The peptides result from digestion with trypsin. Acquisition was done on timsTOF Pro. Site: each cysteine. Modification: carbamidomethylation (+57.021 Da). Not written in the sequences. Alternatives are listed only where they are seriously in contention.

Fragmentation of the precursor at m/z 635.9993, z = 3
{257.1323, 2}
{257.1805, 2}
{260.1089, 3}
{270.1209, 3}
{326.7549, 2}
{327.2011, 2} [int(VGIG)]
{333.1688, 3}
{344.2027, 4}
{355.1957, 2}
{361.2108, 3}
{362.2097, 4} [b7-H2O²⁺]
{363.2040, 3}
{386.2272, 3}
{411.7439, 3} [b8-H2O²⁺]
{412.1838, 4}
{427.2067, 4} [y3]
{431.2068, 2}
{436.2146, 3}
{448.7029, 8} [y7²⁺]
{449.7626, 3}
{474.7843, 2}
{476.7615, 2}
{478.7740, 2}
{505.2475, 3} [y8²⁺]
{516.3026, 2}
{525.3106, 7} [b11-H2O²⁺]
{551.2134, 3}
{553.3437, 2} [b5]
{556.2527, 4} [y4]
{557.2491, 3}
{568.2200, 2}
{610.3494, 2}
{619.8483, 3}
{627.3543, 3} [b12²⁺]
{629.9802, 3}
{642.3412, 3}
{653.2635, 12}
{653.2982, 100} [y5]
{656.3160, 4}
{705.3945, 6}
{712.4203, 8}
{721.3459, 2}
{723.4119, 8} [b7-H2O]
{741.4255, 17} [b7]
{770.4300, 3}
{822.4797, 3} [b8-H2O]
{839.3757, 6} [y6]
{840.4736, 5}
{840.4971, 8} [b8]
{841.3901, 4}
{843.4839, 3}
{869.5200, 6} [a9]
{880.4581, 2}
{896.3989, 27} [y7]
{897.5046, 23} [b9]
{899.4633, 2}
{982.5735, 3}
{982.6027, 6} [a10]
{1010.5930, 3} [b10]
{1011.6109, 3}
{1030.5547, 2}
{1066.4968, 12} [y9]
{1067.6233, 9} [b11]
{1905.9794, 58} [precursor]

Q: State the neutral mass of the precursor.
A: Result 1904.976 Da; calc: (m/z − 1.00728) × 3.

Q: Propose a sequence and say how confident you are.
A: VRPLSTSVGIGWPEHDR, very strong, 99%

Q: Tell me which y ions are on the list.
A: y3, y4, y5, y6, y7, y8 and y9.

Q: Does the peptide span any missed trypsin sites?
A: Missed sites: 0.